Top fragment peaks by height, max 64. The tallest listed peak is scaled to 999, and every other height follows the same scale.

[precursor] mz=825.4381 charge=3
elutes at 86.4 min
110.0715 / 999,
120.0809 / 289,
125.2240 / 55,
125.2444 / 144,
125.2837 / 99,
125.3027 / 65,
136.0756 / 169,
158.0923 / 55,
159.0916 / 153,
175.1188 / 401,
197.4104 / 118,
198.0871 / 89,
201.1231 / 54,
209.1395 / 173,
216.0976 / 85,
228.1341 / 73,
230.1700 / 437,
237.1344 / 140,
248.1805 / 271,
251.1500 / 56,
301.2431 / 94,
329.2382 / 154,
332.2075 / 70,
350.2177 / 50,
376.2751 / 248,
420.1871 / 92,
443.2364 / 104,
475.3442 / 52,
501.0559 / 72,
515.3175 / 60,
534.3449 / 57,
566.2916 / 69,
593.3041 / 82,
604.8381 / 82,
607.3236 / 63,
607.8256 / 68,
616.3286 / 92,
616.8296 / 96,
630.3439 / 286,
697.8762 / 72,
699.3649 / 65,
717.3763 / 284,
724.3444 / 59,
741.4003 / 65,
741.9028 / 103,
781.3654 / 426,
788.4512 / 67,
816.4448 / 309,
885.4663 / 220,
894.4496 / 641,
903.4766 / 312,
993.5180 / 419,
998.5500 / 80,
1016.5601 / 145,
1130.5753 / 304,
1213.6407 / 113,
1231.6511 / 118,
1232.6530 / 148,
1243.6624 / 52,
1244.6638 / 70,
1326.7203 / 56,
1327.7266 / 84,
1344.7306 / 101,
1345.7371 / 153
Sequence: [TMT6plex]-VWDSVSLNTLHVLGMGVFDR
Certainty: high
Close rivals: none in contention
Mods: a TMT 6/10/11-plex tag on the N-terminus; Elemental formula: C109[13C]4H177N28[15N]O31S; Theoretical neutral mass: 2473.2991 Da; Precursor mass error: -2.7 ppm; Intensity explained: 80%; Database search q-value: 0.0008; Observed mass: 2473.292 Da; Stretches of unproven order: N8-T9, G16-D19
Fragment annotation:
* 110.07 = immonium H
* 120.08 = immonium F
* 158.09 = y1-NH3+
* 159.09 = immonium W
* 175.12 = y1+
* 198.09 = int. NT-H2O
* 201.12 = int. SL
* 209.14 = int. HV-CO
* 216.10 = int. NT
* 228.13 = int. LN
* 230.17 = cleaved tag
* 237.13 = int. HV
* 251.15 = int. LH
* 301.24 = a1+
* 329.24 = b1+
* 350.22 = int. LHV
* 420.19 = y3-NH3+
* 515.32 = b2+
* 593.30 = y5+
* 630.34 = b3+
* 699.36 = b4-H2O+
* 717.38 = b4+
* 724.34 = y6+
* 741.40 = b11++
* 741.90 = b11++ isotope
* 781.37 = y7+
* 788.45 = a5+
* 816.44 = b5+
* 885.47 = b6-H2O+
* 894.45 = y8+
* 903.48 = b6+
* 993.52 = y9+
* 998.55 = b7-H2O+
* 1016.56 = b7+
* 1130.58 = y10+
* 1213.64 = b9-H2O+
* 1231.65 = b9+
* 1232.65 = b9+ isotope
* 1243.66 = y11+
* 1244.66 = y11+ isotope
* 1326.72 = b10-H2O+
* 1327.73 = b10-H2O+ isotope
* 1344.73 = b10+
* 1345.74 = b10+ isotope

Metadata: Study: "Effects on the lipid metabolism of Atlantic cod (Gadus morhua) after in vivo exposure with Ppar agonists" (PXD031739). Sample source (organism): Gadus morhua. Conditions of this sample: material: liver. The proteins had been digested by trypsin. Fragmentation by HCD; spectra measured on Q Exactive.